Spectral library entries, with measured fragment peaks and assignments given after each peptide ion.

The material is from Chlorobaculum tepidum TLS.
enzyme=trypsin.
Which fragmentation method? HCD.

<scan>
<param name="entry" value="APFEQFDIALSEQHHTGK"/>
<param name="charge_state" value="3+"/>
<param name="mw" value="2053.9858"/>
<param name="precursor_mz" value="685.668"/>
<mz>185.129 201.123 204.134 215.139 217.133 219.080 239.114 240.098 245.128 249.123 258.109 260.196 261.159 263.102 275.124 277.118 300.156 305.182 316.165 373.151 374.171 387.166 391.161 405.176 424.229 442.241 445.207 459.224 462.221 502.193 502.230 518.762 520.205 554.278 573.266 579.300 619.258 656.319 661.990 704.333 707.358 741.868 742.370 764.325 797.392 803.377 818.392 835.363 836.381 905.425 906.417 923.432 935.444 943.955 948.445 1018.509 1019.495 1036.517 1089.544 1102.594 1107.554 1110.576 1220.631 1335.663</mz>
<int>12 20 20 11 52 10 13 24 28 14 14 15 12 11 15 16 13 31 12 12 38 11 16 21 16 38 16 12 13 13 35 12 12 10 23 32 17 11 12 10 20 15 15 42 10 10 11 55 27 22 15 100 12 27 23 16 17 63 15 29 68 16 17 14</int>
<ann>"int. IA" "int. LS" "y2" "" "int. PF-28" "" "int. HT" "int. EQ-18" "int. PF" "int. FE-28" "int. EQ" "" "" "int. FD" "int. HH" "int. FE" "int. DIA" "y3" "b3" "" "int. PFE" "int. FEQ-18" "int. QFD" "int. FEQ" "y4-18" "y4" "b4" "" "y8(2+)" "" "int. PFEQ" "y9(2+)" "int. EQFD" "y10(2+)" "b5" "y5" "" "" "y17(3+)" "" "y6" "y13(2+)" "y13(2+)+i" "int. PFEQFD" "y14-17(2+)" "" "y7-18" "b7" "" "y8-18" "" "y8" "y16-17(2+)" "y16(2+)" "b8" "y9-18" "" "y9" "y10-18" "" "y10" "" "y11" "y12"</ann>
</scan>
Confidence: 0.99

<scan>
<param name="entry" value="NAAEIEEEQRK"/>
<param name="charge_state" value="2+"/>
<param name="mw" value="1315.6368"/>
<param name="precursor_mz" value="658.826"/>
<mz>186.087 187.071 191.118 195.112 198.087 201.087 215.138 219.113 229.129 240.098 243.134 257.124 266.149 272.124 274.119 294.148 303.177 316.128 316.166 333.156 369.140 377.219 386.167 399.202 413.219 418.208 431.272 441.216 448.255 466.246 499.252 512.253 521.762 560.315 566.286 601.804 606.796 610.806 636.312 650.317 663.347 689.358 690.304 707.347 727.344 800.388 803.388 804.399 818.400 849.410 861.422 905.447 913.407 920.446 931.483 984.444 1003.468 1042.519 1052.515 1060.526 1067.513 1123.552 1131.558 1220.603</mz>
<int>100 6 14 7 6 16 8 10 6 17 7 37 9 6 10 7 6 9 13 38 8 7 24 8 8 9 19 14 6 14 7 8 8 16 21 17 7 8 6 6 8 31 9 6 11 13 9 91 73 24 6 23 24 29 76 34 10 10 35 53 10 39 56 32</int>
<ann>"b2" "" "" "" "" "int. AE" "int. EI-28" "" "a3" "b3-17" "int. EI" "b3" "" "int. AAE" "" "" "" "" "" "" "b4-17" "" "b4" "" "" "" "y3" "" "" "y7(2+)" "b5" "" "y8-18(2+)" "y4" "y9(2+)" "y10(2+)" "" "" "" "p-17(2+)" "" "y5" "" "" "" "y6-18" "" "" "y6" "" "" "" "" "" "y7" "" "" "y8-18" "" "y8" "" "" "y9" ""</ann>
</scan>
Confidence: 0.99

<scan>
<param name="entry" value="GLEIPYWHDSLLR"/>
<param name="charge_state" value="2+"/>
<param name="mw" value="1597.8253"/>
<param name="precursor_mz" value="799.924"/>
<mz>183.149 197.128 201.123 211.119 228.134 233.128 261.123 300.033 300.155 488.318 593.805 603.347 605.107 694.961 740.406 926.477 1089.551 1157.982 1186.600 1399.732</mz>
<int>13 7 8 8 7 13 9 7 48 23 26 10 8 8 17 13 9 9 100 11</int>
<ann>"" "" "int. SL" "" "" "int. PY-28" "int. PY" "" "b3" "y4" "y9(2+)" "y5" "" "" "y6" "y7" "y8" "" "y9" ""</ann>
</scan>
Confidence: 0.99

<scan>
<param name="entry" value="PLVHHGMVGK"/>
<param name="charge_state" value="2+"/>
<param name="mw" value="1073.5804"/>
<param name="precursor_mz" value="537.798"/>
<mz>183.149 186.087 186.124 197.128 201.123 204.134 205.097 207.113 211.144 211.155 233.164 238.119 254.150 256.129 260.197 275.125 276.134 283.142 299.061 301.060 303.203 309.156 311.705 317.218 327.166 369.260 383.194 416.037 417.034 418.266 420.252 429.258 440.252 474.270 482.345 489.271 491.266 531.350 553.384 580.311 598.319 602.388 610.402 612.418 622.404 628.324 640.414 683.409 687.439 703.434 707.494 725.503 742.448 753.498 760.455 765.382 772.393 773.488 837.525 839.497 857.509 864.450 871.463 928.585</mz>
<int>28 8 6 9 13 27 13 9 37 8 6 6 10 13 6 8 9 6 24 12 9 9 6 10 15 8 6 9 6 18 22 38 6 7 23 12 11 9 16 7 11 15 6 19 78 29 100 7 8 15 9 83 10 45 42 30 12 9 7 9 81 19 11 7</int>
<ann>"a2" "" "y2-18" "" "" "y2" "" "" "b2" "" "" "" "" "" "" "" "" "" "" "" "y3" "" "" "" "" "" "y7(2+)" "" "" "" "" "b4-18" "" "" "" "y9(2+)" "y5" "" "" "" "" "" "" "" "" "y6" "" "" "" "" "" "" "" "" "" "y7" "b7" "" "" "" "" "y8" "b8" ""</ann>
</scan>
Confidence: 0.99